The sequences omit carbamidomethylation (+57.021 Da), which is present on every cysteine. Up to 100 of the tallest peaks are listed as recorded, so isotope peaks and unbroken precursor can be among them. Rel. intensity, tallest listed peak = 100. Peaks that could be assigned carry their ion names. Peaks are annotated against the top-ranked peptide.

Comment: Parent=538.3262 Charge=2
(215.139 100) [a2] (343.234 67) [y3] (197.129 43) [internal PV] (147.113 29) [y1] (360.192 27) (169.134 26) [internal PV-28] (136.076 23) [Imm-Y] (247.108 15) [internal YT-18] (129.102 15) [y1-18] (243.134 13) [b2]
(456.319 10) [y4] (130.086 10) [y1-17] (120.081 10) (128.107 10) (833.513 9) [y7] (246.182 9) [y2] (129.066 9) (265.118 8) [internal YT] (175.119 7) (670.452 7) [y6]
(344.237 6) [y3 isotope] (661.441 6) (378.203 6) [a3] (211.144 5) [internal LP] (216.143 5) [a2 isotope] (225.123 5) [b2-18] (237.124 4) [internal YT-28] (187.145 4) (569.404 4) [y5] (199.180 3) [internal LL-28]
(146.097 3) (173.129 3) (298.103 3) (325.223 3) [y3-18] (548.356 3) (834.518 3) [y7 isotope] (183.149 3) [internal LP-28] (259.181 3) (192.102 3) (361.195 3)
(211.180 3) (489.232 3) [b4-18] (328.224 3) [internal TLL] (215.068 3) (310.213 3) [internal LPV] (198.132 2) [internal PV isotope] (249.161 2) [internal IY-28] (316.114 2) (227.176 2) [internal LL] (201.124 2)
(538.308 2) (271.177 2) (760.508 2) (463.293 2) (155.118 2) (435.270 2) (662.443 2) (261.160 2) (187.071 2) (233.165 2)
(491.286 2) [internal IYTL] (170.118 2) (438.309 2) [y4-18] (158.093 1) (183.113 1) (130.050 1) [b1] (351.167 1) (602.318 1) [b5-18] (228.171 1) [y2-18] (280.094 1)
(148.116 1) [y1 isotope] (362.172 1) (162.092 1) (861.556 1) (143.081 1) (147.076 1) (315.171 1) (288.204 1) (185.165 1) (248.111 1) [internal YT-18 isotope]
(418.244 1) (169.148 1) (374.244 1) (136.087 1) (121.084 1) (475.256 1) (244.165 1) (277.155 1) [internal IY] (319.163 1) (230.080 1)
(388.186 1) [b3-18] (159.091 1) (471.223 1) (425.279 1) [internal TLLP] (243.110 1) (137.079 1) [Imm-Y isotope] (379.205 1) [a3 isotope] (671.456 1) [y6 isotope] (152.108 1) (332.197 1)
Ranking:
* (+42.01)-SIYTLLPVK: good, 90%
PTMs: acetylation on the N-terminus | Molecular formula: C52H86N10O14 | Theoretical neutral mass: 1074.6325 Da | Cleavages seen: 8 of 8 | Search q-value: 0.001 | Neutral mass: 1074.638 Da | Stretches of unproven order: none

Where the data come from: Cleaved with trypsin. Spectra were recorded on Q Exactive using HCD fragmentation.